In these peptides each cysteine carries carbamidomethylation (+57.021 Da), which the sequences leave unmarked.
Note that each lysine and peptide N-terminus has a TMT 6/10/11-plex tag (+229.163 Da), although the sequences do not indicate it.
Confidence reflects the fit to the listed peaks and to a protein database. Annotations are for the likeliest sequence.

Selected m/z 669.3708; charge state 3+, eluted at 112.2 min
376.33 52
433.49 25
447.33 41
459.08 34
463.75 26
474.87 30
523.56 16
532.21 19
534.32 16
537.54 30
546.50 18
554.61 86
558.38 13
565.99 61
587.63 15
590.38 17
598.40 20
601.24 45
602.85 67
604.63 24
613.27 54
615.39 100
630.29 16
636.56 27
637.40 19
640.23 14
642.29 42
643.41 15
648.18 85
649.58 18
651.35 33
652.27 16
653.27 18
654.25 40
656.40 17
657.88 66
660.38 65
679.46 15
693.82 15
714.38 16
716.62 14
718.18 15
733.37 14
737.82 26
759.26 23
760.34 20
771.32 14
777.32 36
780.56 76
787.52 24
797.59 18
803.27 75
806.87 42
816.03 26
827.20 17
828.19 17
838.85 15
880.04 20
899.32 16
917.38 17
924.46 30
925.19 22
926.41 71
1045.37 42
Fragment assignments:
m/z 376.33: y1
m/z 447.33: y2
m/z 534.32: y3
m/z 648.18: y4
m/z 777.32: y5
m/z 590.38: y9(2+)
m/z 601.24: b4
m/z 714.38: b5
m/z 926.41: b7
m/z 463.75: b7(2+)
m/z 537.54: b8(2+)
m/z 565.99: b9(2+)
m/z 615.39: b10(2+)
m/z 780.56: b13(2+)
m/z 816.03: b14(2+)
m/z 630.29: y4-H2O
m/z 806.87: b14-H2O(2+)
m/z 459.08: a3
Candidate: DAANILVM[Oxidation]GVENSAK, confident
Monoisotopic mass: 2005.0920 Da; Precursor mass error: -0.7 ppm; Bond coverage: 11 of 14; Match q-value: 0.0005; Observed mass: 2005.091 Da; Order not fixed by the main ion series: D1-N4

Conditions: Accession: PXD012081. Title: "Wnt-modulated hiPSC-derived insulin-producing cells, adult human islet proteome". The sample originates from Homo sapiens. Sample conditions: run type: fraction series; material: hiPSC-derived pancreatic endocrine cells and adult pancreatic islets (mixed in TMT pool); extract: basic pH reversed-phase peptide fraction. The protease here was trypsin. Instrument: Orbitrap Fusion (fragmentation by CID). Low-resolution MS/MS; allow 0.5 m/z on fragment masses.